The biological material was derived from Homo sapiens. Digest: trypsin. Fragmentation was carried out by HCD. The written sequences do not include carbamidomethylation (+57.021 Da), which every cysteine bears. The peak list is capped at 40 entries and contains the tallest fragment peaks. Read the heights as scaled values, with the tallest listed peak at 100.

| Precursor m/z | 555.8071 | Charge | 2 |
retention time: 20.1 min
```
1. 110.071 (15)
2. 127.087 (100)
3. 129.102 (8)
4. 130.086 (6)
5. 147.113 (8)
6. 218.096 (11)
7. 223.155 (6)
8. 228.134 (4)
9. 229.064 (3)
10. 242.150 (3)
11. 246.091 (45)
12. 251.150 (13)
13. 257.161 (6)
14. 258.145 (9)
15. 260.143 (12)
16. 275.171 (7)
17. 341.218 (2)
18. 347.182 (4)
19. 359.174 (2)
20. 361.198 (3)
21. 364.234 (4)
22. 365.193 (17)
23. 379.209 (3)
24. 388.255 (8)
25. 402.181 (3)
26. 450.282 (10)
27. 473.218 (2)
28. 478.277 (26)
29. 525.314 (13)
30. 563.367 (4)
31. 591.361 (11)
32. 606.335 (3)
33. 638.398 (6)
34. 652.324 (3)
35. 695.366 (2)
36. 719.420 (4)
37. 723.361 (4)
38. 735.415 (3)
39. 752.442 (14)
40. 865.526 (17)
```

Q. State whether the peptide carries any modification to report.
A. Yes, it is modified: carbamylation on the N-terminus.

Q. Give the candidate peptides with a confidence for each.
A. (carb)-AMINLHIQK - 99%

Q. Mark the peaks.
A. 147.113 -> y(1), 275.171 -> y(2), 388.255 -> y(3), 525.314 -> y(4), 638.398 -> y(5), 752.442 -> y(6), 865.526 -> y(7), 246.091 -> b(2), 359.174 -> b(3), 473.218 -> b(4), 723.361 -> b(6), 129.102 -> y(1)-18, 130.086 -> y(1)-17, 257.161 -> y(2)-18, 258.145 -> y(2)-17, 735.415 -> y(6)-17, 218.096 -> a(2), 695.366 -> a(6), 223.155 -> int. LH-28, 228.134 -> int. IN, 242.150 -> int. IQ, 251.150 -> int. LH, 341.218 -> int. INL, 364.234 -> int. LHI, 365.193 -> int. NLH, 379.209 -> int. HIQ, 478.277 -> int. INLH, 110.071 -> imm H

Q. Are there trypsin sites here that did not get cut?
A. Zero missed sites.

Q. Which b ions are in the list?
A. b2, b3, b4 and b6.

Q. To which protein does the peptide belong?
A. CDGSH iron-sulfur domain-containing protein 1 (CISD1, Q9NZ45), residues 43 to 51.

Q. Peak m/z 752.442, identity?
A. The peak at m/z 752.442 is assigned to y(6), which represents the last 6 residues (NLHIQK), charge 1+.